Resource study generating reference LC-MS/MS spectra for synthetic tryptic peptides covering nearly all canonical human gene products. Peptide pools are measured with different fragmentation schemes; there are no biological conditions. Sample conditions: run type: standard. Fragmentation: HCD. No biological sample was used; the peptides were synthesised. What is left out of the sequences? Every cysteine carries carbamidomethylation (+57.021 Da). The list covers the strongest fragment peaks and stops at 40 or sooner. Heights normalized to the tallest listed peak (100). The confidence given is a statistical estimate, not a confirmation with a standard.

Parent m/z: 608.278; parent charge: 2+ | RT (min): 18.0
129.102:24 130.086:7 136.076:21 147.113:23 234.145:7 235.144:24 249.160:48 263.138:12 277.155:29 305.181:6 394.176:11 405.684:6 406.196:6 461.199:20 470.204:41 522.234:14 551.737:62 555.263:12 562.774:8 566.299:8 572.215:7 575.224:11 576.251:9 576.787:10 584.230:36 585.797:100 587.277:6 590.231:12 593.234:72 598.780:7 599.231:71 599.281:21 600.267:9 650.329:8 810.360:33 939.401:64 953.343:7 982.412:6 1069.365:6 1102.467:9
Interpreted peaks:
939.40 → y7
551.74 → y8^2
249.16 → a2
470.20 → y7^2
810.36 → y6
277.16 → b2
129.10 → y1-H2O
147.11 → y1
136.08 → imm(Y)
461.20 → y7-H2O^2
522.23 → y4
394.18 → y3
1102.47 → y8
650.33 → y5
234.15 → y2
130.09 → y1-NH3
405.68 → y6^2
982.41 → b7
406.20 → b3
Plausible peptides: {"LYECKQCSK": 0.99}
Elemental formula: C50H82N14O17S2
Intensity explained: 49%
Neutral mass: 1214.541 Da